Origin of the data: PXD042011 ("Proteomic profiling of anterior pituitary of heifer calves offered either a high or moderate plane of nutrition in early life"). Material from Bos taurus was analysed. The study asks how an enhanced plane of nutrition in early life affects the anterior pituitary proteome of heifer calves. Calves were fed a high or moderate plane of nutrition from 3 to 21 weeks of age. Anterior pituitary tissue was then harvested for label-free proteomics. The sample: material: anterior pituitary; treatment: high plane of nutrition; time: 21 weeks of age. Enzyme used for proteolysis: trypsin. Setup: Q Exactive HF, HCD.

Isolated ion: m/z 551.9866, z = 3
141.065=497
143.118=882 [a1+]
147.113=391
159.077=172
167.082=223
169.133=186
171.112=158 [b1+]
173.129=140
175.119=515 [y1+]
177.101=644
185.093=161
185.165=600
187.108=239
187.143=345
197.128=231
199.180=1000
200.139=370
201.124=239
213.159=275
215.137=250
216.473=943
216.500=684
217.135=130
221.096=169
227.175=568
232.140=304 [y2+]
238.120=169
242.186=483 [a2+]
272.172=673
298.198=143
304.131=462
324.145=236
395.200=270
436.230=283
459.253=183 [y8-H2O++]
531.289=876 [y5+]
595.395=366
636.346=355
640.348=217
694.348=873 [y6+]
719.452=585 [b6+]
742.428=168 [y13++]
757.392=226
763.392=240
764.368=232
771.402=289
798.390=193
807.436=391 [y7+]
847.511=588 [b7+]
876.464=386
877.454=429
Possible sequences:
- [+57.0215]-LVRPPVQIYGIEGR: 0.80